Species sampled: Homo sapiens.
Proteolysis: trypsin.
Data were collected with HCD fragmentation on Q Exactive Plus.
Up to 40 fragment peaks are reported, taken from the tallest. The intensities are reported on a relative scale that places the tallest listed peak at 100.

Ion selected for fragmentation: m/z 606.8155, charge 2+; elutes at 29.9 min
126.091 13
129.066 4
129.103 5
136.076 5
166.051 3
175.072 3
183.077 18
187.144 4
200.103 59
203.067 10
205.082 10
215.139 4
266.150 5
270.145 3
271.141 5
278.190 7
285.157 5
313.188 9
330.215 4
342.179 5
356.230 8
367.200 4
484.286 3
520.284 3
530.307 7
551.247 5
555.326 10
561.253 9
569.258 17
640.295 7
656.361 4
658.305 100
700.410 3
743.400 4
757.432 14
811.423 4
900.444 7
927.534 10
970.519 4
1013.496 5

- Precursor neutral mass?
  (m/z − 1.00728) × 2 = 1211.616 Da.

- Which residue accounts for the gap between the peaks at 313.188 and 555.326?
  The spacing comes out at 242.138. That corresponds to lysine (K) with a diglycine remnant of ubiquitin, residue mass 242.138.

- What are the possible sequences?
  AQLK(+114.04)PPATSDA
Confidence in the match: 0.99
Lower-ranked matches: none in contention

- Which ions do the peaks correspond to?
  175.072	SD-28 internal
183.077	b2-17
200.103	b2
203.067	SD internal
205.082	y2
266.150	PPA internal
270.145	PAT internal
313.188	b3
356.230	LK(+114.04) internal
367.200	PPAT internal
484.286	QLK(+114.04) internal
555.326	b4
561.253	y6
569.258	PPATSD internal
640.295	y7-18
658.305	y7
900.444	y8